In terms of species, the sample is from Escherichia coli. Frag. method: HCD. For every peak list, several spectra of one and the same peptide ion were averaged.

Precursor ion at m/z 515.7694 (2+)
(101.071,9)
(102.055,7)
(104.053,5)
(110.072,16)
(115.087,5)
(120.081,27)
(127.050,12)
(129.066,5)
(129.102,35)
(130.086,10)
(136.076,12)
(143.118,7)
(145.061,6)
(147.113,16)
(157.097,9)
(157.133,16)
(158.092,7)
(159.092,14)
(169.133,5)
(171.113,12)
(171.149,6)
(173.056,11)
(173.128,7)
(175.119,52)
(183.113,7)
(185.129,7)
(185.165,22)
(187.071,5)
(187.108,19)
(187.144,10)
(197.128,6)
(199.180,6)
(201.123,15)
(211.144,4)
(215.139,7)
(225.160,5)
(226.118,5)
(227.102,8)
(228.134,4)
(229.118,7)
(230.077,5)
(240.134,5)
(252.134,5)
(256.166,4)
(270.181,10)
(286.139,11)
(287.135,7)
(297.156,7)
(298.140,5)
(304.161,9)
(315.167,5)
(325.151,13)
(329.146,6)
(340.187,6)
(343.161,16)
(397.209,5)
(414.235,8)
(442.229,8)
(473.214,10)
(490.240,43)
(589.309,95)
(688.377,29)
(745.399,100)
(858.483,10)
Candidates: {"GDLGVVWER": "99%"}
Modifications: none
Elemental formula: C46H71N13O14
Monoisotopic mass: 1029.5243 Da
Intensity explained: 64%
From protein: AsmA family protein YhjG (yhjG, P37645)
Residues: 54-62
Species: Escherichia coli
Order not shown by the fragments: G1-D2
Peak annotations:
mz,ion
102.055,E immonium
129.102,internal-GV-28
143.118,internal-LG-28
145.061,a2
157.097,internal-GV
158.092,y1-17
159.092,W immonium
171.113,internal-LG
173.056,b2
175.119,y1
201.123,internal-DL-28
229.118,internal-DL
256.166,internal-GVV
270.181,internal-LGV
286.139,b3
287.135,y2-17
304.161,y2
315.167,a4
325.151,b4-18
343.161,b4
414.235,a5
442.229,b5
473.214,y3-17
490.240,y3
589.309,y4
688.377,y5
745.399,y6
858.483,y7